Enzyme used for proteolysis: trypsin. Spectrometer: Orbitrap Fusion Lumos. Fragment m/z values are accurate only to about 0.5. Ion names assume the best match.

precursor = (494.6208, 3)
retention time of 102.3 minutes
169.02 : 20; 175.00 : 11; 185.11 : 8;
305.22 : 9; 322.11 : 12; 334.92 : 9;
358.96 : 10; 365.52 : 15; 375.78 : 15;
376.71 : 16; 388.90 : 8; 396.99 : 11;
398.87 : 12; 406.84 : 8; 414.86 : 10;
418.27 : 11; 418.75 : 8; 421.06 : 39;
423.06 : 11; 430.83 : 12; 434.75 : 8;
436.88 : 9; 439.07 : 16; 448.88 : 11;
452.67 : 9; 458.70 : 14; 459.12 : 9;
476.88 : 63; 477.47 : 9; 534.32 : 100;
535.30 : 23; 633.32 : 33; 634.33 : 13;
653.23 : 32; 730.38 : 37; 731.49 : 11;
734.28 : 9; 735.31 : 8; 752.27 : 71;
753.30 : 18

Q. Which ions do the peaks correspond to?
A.
175.00 y1 +R
322.11 y2 +F
421.06 y3 +V
534.32 y4 +L
633.32 y5 +V
730.38 y6 +P
365.52 y6^2
653.23 b6
752.27 b7 +V
376.71 b7^2
734.28 b7-H2O
185.11 a2
535.30 y4+i
634.33 y5+i
731.49 y6+i
753.30 b7+i

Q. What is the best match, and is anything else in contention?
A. VLTHSDVPVLVFR
Confidence in the match: firm

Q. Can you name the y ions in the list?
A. y1, y2, y3, y4, y5 and y6.

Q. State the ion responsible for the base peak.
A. For m/z 534.32, the assignment is y4: the last 4 residues (LVFR), charge 1+.

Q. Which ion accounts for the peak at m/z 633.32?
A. m/z 633.32 is assigned as y5, that is, the last 5 residues (VLVFR), charge 1+.

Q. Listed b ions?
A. b6 and b7.